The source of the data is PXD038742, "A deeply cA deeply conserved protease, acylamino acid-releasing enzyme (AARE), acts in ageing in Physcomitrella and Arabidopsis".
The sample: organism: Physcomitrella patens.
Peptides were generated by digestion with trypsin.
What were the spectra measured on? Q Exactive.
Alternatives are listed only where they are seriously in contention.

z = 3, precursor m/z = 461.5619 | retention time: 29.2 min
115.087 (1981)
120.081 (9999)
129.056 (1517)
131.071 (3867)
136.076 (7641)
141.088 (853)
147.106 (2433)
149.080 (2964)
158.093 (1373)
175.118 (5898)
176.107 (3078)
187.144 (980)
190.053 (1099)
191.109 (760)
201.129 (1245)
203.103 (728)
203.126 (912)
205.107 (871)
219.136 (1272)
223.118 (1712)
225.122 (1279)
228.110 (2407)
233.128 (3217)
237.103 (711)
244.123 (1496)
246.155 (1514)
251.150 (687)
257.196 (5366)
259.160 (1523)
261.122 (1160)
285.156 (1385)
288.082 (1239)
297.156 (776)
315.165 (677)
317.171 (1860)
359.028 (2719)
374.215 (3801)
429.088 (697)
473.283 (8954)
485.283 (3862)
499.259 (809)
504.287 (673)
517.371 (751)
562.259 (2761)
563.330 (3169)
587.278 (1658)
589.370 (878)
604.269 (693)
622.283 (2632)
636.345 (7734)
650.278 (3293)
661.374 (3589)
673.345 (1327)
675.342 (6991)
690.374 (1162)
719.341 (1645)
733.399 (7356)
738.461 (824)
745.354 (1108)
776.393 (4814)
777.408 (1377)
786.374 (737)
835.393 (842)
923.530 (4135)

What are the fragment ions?
175.118 = y1 +R, 246.155 = y2 +A, 374.215 = y3 +Q, 473.283 = y4 +V, 636.345 = y5 +Y, 733.399 = y6 +P, 315.165 = b3 +AKD, 650.278 = b6 +DGY, 158.093 = y1-NH3, 297.156 = b3-H2O, 149.080 = b3-H2O^2+, 622.283 = a6, 288.082 = internal DDG, 136.076 = imm. Y

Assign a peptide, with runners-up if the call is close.
AKDDGYPYVQAR
Confidence: very high, 99%
Lower-ranked matches: nothing close